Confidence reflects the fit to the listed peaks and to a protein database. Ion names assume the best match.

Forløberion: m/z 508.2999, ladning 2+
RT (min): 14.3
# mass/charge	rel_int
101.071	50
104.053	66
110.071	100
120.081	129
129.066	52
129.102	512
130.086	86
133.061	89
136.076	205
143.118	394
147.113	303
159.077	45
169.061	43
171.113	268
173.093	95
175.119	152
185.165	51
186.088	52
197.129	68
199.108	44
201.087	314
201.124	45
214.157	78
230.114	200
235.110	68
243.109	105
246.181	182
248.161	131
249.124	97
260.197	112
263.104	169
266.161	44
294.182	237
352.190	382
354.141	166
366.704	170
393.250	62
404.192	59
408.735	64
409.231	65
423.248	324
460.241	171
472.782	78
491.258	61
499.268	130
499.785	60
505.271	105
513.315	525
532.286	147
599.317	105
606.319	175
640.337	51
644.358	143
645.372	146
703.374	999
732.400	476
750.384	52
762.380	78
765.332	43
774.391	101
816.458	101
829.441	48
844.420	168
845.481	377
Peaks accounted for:
mz,ion
175.12,y1+
404.19,y3+
532.29,y4+
645.37,y5+
732.40,y6+
366.70,y6++
845.48,y7+
423.25,y7++
472.78,y8++
171.11,b2+
143.12,a2+
499.79,prec-NH3++
Sequence: AVISLKNDR, probability 0.99
Chemical formula: C43H78N14O14; Precursor mass error: +3.0 ppm; Source protein: Biopolymer transport protein ExbD/TolR (Celly_1828, F0RC17); Neutral mass: 1014.585 Da
Looks chimeric with: AEIPTSGSVR [z=2] - b2+ 201.09, y5+ 505.27, y6+ 606.32, y7+ 703.37, y8+ 816.46

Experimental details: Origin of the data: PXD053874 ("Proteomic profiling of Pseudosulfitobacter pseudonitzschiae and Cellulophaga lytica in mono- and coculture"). The study's record names Cellulophaga lytica and Pseudosulfitobacter pseudonitzschiae. Sample conditions: material: cells from agar colonies; medium: RMAR agar (1.2% agar). Enzymatic digestion was performed using trypsin. Instrument: Orbitrap Exploris 480 (fragmentation by HCD).